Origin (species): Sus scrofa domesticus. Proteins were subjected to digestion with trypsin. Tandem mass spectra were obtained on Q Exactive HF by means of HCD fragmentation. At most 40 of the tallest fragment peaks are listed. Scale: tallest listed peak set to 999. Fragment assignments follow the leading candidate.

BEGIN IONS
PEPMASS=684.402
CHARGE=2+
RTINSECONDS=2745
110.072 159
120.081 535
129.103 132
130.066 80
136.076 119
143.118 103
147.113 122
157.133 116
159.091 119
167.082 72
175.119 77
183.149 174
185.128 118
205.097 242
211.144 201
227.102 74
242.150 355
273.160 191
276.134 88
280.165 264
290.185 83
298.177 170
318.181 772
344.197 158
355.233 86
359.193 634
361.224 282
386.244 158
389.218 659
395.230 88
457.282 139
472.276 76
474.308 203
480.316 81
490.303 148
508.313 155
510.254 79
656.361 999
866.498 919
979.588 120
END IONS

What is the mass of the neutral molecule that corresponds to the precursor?
Using (m/z − 1.00728) × 2, the mass is 1366.789 Da.

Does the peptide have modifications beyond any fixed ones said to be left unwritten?
The answer is no.

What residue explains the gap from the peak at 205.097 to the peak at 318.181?
For a gap of 113.084, the match is leucine or isoleucine (L/I), with residue mass 113.084.

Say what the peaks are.
- 120.081: Imm-F
- 129.103: y1-H2O
- 147.113: y1
- 157.133: LA-CO internal
- 183.149: IP-CO internal
- 185.128: LA internal
- 205.097: b2
- 211.144: IP internal
- 242.150: GLA internal
- 280.165: IPS-H2O internal
- 290.185: a3
- 298.177: IPS internal
- 318.181: b3
- 355.233: GLAI internal
- 359.193: y3
- 361.224: a4
- 389.218: b4
- 395.230: PIPS internal
- 472.276: y4
- 508.313: PIPSL internal
- 510.254: PSLPD internal
- 656.361: y6
- 866.498: y8
- 979.588: y9

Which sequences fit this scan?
{"FGLAIPIPSLPDK": 0.99}

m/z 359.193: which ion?
The signal at m/z 359.193 is annotated y3: the last 3 residues (PDK), charge 1+.

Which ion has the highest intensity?
m/z 656.361 = y6; the last 6 residues (PSLPDK), charge 1+.